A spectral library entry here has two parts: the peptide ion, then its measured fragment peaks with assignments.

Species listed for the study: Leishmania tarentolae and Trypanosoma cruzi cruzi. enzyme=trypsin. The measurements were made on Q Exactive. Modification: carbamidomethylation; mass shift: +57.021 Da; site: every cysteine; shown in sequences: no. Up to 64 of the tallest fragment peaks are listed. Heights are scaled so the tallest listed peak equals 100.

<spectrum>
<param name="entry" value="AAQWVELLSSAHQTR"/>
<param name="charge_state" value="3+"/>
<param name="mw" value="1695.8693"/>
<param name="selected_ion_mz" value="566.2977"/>
<peaks>
<ion productMz="130.065" intensity="16"/>
<ion productMz="132.081" intensity="6"/>
<ion productMz="143.082" intensity="64" ion="b2+"/>
<ion productMz="159.092" intensity="29" ion="imm(W)"/>
<ion productMz="160.043" intensity="4"/>
<ion productMz="160.108" intensity="9"/>
<ion productMz="170.060" intensity="4"/>
<ion productMz="175.119" intensity="10" ion="y1+"/>
<ion productMz="176.020" intensity="7"/>
<ion productMz="178.053" intensity="26"/>
<ion productMz="183.077" intensity="7"/>
<ion productMz="186.127" intensity="5"/>
<ion productMz="187.042" intensity="11"/>
<ion productMz="187.087" intensity="6"/>
<ion productMz="197.129" intensity="5"/>
<ion productMz="199.181" intensity="10" ion="internal LL-CO"/>
<ion productMz="200.103" intensity="22" ion="internal AQ"/>
<ion productMz="201.124" intensity="13" ion="internal LS"/>
<ion productMz="210.026" intensity="16"/>
<ion productMz="212.041" intensity="4"/>
<ion productMz="213.139" intensity="5"/>
<ion productMz="215.139" intensity="19" ion="internal EL-CO"/>
<ion productMz="227.176" intensity="5" ion="internal LL"/>
<ion productMz="229.118" intensity="43" ion="internal VE"/>
<ion productMz="241.134" intensity="11"/>
<ion productMz="243.132" intensity="15" ion="internal EL"/>
<ion productMz="258.160" intensity="46" ion="internal WV-CO"/>
<ion productMz="269.136" intensity="5"/>
<ion productMz="270.122" intensity="14"/>
<ion productMz="271.140" intensity="44" ion="b3+"/>
<ion productMz="276.166" intensity="13" ion="y2+"/>
<ion productMz="278.052" intensity="4"/>
<ion productMz="286.155" intensity="21" ion="internal WV"/>
<ion productMz="287.150" intensity="15" ion="internal QW-CO"/>
<ion productMz="297.134" intensity="9"/>
<ion productMz="298.118" intensity="14"/>
<ion productMz="315.146" intensity="8" ion="internal QW"/>
<ion productMz="336.992" intensity="5"/>
<ion productMz="342.202" intensity="22" ion="internal VEL"/>
<ion productMz="356.219" intensity="4" ion="internal ELL"/>
<ion productMz="369.193" intensity="7"/>
<ion productMz="397.188" intensity="16" ion="internal WVE-H2O"/>
<ion productMz="404.226" intensity="19" ion="y3+"/>
<ion productMz="415.197" intensity="18" ion="internal WVE"/>
<ion productMz="429.223" intensity="5" ion="a4+"/>
<ion productMz="457.220" intensity="10" ion="b4+"/>
<ion productMz="506.783" intensity="4" ion="y9++"/>
<ion productMz="525.246" intensity="7"/>
<ion productMz="526.231" intensity="9"/>
<ion productMz="528.284" intensity="9" ion="internal WVEL"/>
<ion productMz="541.285" intensity="30" ion="y4+"/>
<ion productMz="562.296" intensity="5" ion="y10-H2O++"/>
<ion productMz="571.301" intensity="7" ion="y10++"/>
<ion productMz="612.321" intensity="20" ion="y5+"/>
<ion productMz="620.835" intensity="6" ion="y11++"/>
<ion productMz="638.330" intensity="8" ion="b12-H2O++"/>
<ion productMz="639.320" intensity="6"/>
<ion productMz="699.354" intensity="34" ion="y6+"/>
<ion productMz="769.377" intensity="4"/>
<ion productMz="786.386" intensity="100" ion="y7+"/>
<ion productMz="899.470" intensity="49" ion="y8+"/>
<ion productMz="1012.551" intensity="23" ion="y9+"/>
<ion productMz="1141.596" intensity="36" ion="y10+"/>
<ion productMz="1240.660" intensity="8" ion="y11+"/>
</peaks>
</spectrum>
Reliability: 99%

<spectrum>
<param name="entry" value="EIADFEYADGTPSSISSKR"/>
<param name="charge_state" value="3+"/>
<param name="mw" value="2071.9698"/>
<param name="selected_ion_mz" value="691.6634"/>
<peaks>
<ion productMz="159.076" intensity="5" ion="internal GT"/>
<ion productMz="170.117" intensity="6"/>
<ion productMz="175.119" intensity="12" ion="y1+"/>
<ion productMz="185.092" intensity="3" ion="internal PS"/>
<ion productMz="187.071" intensity="15" ion="internal AD"/>
<ion productMz="197.128" intensity="31"/>
<ion productMz="207.113" intensity="6" ion="internal YA-CO"/>
<ion productMz="215.139" intensity="94" ion="a2+"/>
<ion productMz="225.123" intensity="13" ion="b2-H2O+"/>
<ion productMz="235.107" intensity="18" ion="internal YA"/>
<ion productMz="243.134" intensity="17" ion="b2+"/>
<ion productMz="244.093" intensity="3" ion="internal ADG"/>
<ion productMz="249.123" intensity="7" ion="internal FE-CO"/>
<ion productMz="263.102" intensity="9" ion="internal DF"/>
<ion productMz="265.118" intensity="6" ion="internal EY-CO"/>
<ion productMz="268.165" intensity="3"/>
<ion productMz="277.118" intensity="20" ion="internal FE"/>
<ion productMz="288.133" intensity="4"/>
<ion productMz="293.113" intensity="5" ion="internal EY"/>
<ion productMz="296.160" intensity="15" ion="b3-H2O+"/>
<ion productMz="327.131" intensity="3"/>
<ion productMz="334.138" intensity="7" ion="internal ADF"/>
<ion productMz="345.142" intensity="4" ion="internal ADGT"/>
<ion productMz="346.140" intensity="5"/>
<ion productMz="350.135" intensity="6" ion="internal YAD"/>
<ion productMz="365.182" intensity="9"/>
<ion productMz="383.193" intensity="4"/>
<ion productMz="390.246" intensity="4" ion="y3+"/>
<ion productMz="392.145" intensity="12" ion="internal DFE"/>
<ion productMz="411.187" intensity="29" ion="b4-H2O+"/>
<ion productMz="417.178" intensity="3"/>
<ion productMz="431.243" intensity="23" ion="y8++"/>
<ion productMz="435.189" intensity="3"/>
<ion productMz="440.180" intensity="6" ion="internal FEY"/>
<ion productMz="445.171" intensity="4"/>
<ion productMz="461.168" intensity="3"/>
<ion productMz="463.182" intensity="13" ion="internal ADFE"/>
<ion productMz="477.278" intensity="13" ion="y4+"/>
<ion productMz="490.192" intensity="4"/>
<ion productMz="508.206" intensity="3"/>
<ion productMz="510.279" intensity="5" ion="y10++"/>
<ion productMz="530.263" intensity="4"/>
<ion productMz="555.210" intensity="3" ion="internal DFEY"/>
<ion productMz="558.258" intensity="4" ion="b5-H2O+"/>
<ion productMz="567.791" intensity="5" ion="y11++"/>
<ion productMz="590.362" intensity="5" ion="y5+"/>
<ion productMz="603.312" intensity="8" ion="y12++"/>
<ion productMz="626.242" intensity="7"/>
<ion productMz="675.836" intensity="3" ion="y13-H2O++"/>
<ion productMz="677.393" intensity="11" ion="y6+"/>
<ion productMz="684.840" intensity="12" ion="y13++"/>
<ion productMz="740.362" intensity="4" ion="y14-H2O++"/>
<ion productMz="749.364" intensity="5" ion="y14++"/>
<ion productMz="764.427" intensity="11" ion="y7+"/>
<ion productMz="822.899" intensity="5" ion="y15++"/>
<ion productMz="843.470" intensity="3" ion="y8-H2O+"/>
<ion productMz="861.479" intensity="100" ion="y8+"/>
<ion productMz="915.927" intensity="7" ion="y17++"/>
<ion productMz="962.522" intensity="6" ion="y9+"/>
<ion productMz="1019.549" intensity="23" ion="y10+"/>
<ion productMz="1116.577" intensity="3"/>
<ion productMz="1134.574" intensity="23" ion="y11+"/>
<ion productMz="1205.611" intensity="16" ion="y12+"/>
<ion productMz="1368.676" intensity="8" ion="y13+"/>
</peaks>
</spectrum>
Reliability: 99%

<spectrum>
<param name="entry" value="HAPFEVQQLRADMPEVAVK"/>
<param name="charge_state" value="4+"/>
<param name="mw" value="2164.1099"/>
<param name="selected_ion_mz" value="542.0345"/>
<peaks>
<ion productMz="166.964" intensity="3"/>
<ion productMz="167.018" intensity="2"/>
<ion productMz="176.019" intensity="4"/>
<ion productMz="178.053" intensity="15"/>
<ion productMz="179.036" intensity="4"/>
<ion productMz="181.108" intensity="6" ion="a2+"/>
<ion productMz="183.112" intensity="3"/>
<ion productMz="192.998" intensity="6"/>
<ion productMz="209.103" intensity="30" ion="b2+"/>
<ion productMz="210.024" intensity="100"/>
<ion productMz="211.008" intensity="26"/>
<ion productMz="212.020" intensity="32"/>
<ion productMz="213.119" intensity="2"/>
<ion productMz="217.132" intensity="4"/>
<ion productMz="227.100" intensity="5"/>
<ion productMz="246.180" intensity="6" ion="y2+"/>
<ion productMz="265.942" intensity="4"/>
<ion productMz="267.960" intensity="11"/>
<ion productMz="268.944" intensity="13"/>
<ion productMz="296.921" intensity="9"/>
<ion productMz="298.924" intensity="18"/>
<ion productMz="299.932" intensity="22"/>
<ion productMz="300.915" intensity="28"/>
<ion productMz="317.216" intensity="6" ion="y3+"/>
<ion productMz="321.693" intensity="7" ion="y6++"/>
<ion productMz="326.171" intensity="3" ion="internal PEV"/>
<ion productMz="328.999" intensity="5"/>
<ion productMz="330.994" intensity="8"/>
<ion productMz="331.905" intensity="14"/>
<ion productMz="332.887" intensity="25"/>
<ion productMz="374.170" intensity="6" ion="internal PFE"/>
<ion productMz="397.208" intensity="3" ion="internal PEVA"/>
<ion productMz="406.027" intensity="3"/>
<ion productMz="416.284" intensity="4" ion="y4+"/>
<ion productMz="453.223" intensity="17" ion="b4+"/>
<ion productMz="459.951" intensity="8"/>
<ion productMz="477.960" intensity="9"/>
<ion productMz="495.931" intensity="4"/>
<ion productMz="496.276" intensity="3" ion="internal PEVAV"/>
<ion productMz="511.663" intensity="4"/>
<ion productMz="523.894" intensity="6"/>
<ion productMz="545.326" intensity="4" ion="y5+"/>
<ion productMz="582.265" intensity="26" ion="b5+"/>
<ion productMz="584.313" intensity="3"/>
<ion productMz="584.789" intensity="3"/>
<ion productMz="614.839" intensity="4" ion="y11++"/>
<ion productMz="642.380" intensity="10" ion="y6+"/>
<ion productMz="678.866" intensity="8" ion="y12++"/>
<ion productMz="681.335" intensity="4" ion="b6+"/>
<ion productMz="696.851" intensity="5" ion="b12++"/>
<ion productMz="712.375" intensity="3"/>
<ion productMz="733.899" intensity="3" ion="y13-H2O++"/>
<ion productMz="734.382" intensity="5" ion="y13-NH3++"/>
<ion productMz="742.897" intensity="13" ion="y13++"/>
<ion productMz="792.437" intensity="3" ion="y14++"/>
<ion productMz="811.446" intensity="4"/>
<ion productMz="843.405" intensity="3"/>
<ion productMz="941.440" intensity="3"/>
<ion productMz="1069.492" intensity="5"/>
<ion productMz="1168.590" intensity="4"/>
<ion productMz="1184.602" intensity="8"/>
<ion productMz="1239.616" intensity="5"/>
<ion productMz="1315.629" intensity="3"/>
<ion productMz="1338.664" intensity="3"/>
</peaks>
</spectrum>
Reliability: 99%

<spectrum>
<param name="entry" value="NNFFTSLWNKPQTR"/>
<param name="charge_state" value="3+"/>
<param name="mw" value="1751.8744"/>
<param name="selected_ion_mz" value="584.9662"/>
<peaks>
<ion productMz="121.031" intensity="14"/>
<ion productMz="127.304" intensity="12"/>
<ion productMz="129.102" intensity="27"/>
<ion productMz="134.992" intensity="12"/>
<ion productMz="135.817" intensity="11"/>
<ion productMz="136.075" intensity="29"/>
<ion productMz="159.091" intensity="49" ion="imm(W)"/>
<ion productMz="159.739" intensity="12"/>
<ion productMz="176.018" intensity="12"/>
<ion productMz="184.071" intensity="33"/>
<ion productMz="195.040" intensity="18"/>
<ion productMz="203.018" intensity="16"/>
<ion productMz="210.025" intensity="56"/>
<ion productMz="212.066" intensity="37" ion="b2-NH3+"/>
<ion productMz="229.093" intensity="53" ion="b2+"/>
<ion productMz="229.114" intensity="12"/>
<ion productMz="260.041" intensity="20"/>
<ion productMz="267.148" intensity="16" ion="internal FF-CO"/>
<ion productMz="295.140" intensity="19" ion="internal FF"/>
<ion productMz="318.143" intensity="13"/>
<ion productMz="372.530" intensity="14"/>
<ion productMz="376.159" intensity="23" ion="b3+"/>
<ion productMz="465.249" intensity="21" ion="y7++"/>
<ion productMz="501.276" intensity="100" ion="y4+"/>
<ion productMz="509.357" intensity="12"/>
<ion productMz="565.306" intensity="19" ion="y9++"/>
<ion productMz="565.809" intensity="39"/>
<ion productMz="604.280" intensity="18"/>
<ion productMz="615.826" intensity="24" ion="y10++"/>
<ion productMz="616.330" intensity="54"/>
<ion productMz="629.370" intensity="22" ion="y5+"/>
<ion productMz="689.867" intensity="45"/>
<ion productMz="743.415" intensity="54" ion="y6+"/>
<ion productMz="918.400" intensity="20"/>
<ion productMz="929.495" intensity="55" ion="y7+"/>
<ion productMz="1121.595" intensity="14"/>
<ion productMz="1129.597" intensity="21" ion="y9+"/>
<ion productMz="1130.617" intensity="15"/>
</peaks>
</spectrum>
Reliability: 99%